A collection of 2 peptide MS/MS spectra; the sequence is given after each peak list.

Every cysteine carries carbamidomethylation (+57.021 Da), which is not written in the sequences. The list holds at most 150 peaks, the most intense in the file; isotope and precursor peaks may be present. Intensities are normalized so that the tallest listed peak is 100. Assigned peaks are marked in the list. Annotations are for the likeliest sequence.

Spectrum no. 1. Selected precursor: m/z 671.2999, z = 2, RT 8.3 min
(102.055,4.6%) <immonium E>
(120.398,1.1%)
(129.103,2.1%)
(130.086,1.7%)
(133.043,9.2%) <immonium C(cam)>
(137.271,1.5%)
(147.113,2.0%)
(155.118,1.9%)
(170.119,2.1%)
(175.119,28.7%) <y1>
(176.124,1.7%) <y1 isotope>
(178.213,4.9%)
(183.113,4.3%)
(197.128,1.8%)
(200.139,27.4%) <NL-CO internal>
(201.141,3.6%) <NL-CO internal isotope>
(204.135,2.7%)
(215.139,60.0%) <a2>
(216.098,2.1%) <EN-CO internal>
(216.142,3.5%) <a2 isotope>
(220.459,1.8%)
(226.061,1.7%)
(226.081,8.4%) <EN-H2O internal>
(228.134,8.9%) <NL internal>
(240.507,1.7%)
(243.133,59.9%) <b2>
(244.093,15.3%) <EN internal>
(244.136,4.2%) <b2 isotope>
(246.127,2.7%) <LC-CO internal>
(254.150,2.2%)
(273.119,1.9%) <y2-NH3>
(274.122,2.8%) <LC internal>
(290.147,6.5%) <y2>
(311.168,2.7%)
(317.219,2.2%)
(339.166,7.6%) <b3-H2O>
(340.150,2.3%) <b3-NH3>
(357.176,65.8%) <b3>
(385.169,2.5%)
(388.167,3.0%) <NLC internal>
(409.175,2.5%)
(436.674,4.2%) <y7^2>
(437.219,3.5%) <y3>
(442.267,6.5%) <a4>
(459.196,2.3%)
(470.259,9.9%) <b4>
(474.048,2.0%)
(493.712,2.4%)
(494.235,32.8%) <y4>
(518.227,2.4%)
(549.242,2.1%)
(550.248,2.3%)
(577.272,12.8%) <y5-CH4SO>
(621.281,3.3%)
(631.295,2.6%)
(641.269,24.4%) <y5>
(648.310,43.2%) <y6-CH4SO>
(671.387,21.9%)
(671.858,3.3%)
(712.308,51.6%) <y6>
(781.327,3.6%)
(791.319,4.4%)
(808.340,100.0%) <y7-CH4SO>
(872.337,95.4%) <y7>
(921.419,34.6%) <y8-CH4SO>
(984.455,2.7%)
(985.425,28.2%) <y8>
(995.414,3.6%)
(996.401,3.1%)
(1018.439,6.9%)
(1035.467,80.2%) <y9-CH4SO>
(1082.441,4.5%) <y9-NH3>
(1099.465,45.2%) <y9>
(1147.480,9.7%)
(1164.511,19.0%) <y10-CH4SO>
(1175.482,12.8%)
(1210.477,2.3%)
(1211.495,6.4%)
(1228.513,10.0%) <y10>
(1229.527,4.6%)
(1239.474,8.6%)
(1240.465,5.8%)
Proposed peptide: IENLCAM(+15.99)GFDR
Match probability: 99%
Runners-up: none close

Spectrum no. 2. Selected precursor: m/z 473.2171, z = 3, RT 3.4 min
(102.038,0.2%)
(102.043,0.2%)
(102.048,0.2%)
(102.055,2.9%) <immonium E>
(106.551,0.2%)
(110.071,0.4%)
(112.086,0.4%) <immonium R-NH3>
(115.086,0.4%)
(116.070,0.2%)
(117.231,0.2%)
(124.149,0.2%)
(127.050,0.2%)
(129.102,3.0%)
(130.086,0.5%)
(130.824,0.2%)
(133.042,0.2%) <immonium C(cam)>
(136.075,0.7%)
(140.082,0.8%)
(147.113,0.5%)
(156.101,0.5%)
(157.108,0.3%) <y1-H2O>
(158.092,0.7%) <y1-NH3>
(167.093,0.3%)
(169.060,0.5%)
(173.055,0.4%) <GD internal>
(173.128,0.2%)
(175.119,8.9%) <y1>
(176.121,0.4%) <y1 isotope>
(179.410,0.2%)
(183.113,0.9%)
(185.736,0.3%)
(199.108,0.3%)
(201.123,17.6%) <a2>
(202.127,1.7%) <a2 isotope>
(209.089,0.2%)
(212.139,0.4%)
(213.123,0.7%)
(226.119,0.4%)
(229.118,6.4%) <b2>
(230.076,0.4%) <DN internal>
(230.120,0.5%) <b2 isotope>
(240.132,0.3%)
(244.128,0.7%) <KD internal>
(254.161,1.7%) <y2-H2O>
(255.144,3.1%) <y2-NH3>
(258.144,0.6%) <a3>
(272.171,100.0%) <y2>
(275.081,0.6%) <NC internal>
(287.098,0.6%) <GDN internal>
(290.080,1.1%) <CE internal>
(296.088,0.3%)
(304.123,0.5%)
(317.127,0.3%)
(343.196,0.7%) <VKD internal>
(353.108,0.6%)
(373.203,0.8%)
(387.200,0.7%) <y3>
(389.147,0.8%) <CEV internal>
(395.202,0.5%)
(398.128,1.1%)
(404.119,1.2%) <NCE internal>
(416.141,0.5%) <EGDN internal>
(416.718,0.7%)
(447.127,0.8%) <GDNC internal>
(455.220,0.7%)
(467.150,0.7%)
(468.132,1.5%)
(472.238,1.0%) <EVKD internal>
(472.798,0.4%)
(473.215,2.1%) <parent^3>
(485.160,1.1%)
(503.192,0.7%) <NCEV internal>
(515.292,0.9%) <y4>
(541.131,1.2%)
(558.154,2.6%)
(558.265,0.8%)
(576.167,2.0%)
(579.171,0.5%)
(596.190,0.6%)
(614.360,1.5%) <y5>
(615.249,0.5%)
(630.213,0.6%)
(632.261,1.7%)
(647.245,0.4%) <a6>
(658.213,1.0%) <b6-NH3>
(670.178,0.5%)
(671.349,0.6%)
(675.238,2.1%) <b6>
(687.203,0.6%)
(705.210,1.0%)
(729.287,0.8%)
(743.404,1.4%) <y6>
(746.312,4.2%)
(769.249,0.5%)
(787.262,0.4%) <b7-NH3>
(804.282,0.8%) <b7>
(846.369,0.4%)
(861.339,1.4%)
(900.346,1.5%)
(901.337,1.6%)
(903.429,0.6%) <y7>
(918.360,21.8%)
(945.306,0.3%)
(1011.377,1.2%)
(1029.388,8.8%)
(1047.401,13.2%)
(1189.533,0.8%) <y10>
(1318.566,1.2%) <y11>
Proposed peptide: VEGDNCEVKDPR
Match probability: 99%
Runners-up: none close

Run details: Deep-scale proteomes of cell line models used in SARS-CoV-2 research (Calu-3, Caco-2, ACE2-transfected A549, Vero E6) and proteome changes upon viral infection of Vero E6 cells, reanalysed here. Cleaved with trypsin. The measurements were made on Orbitrap Fusion Lumos.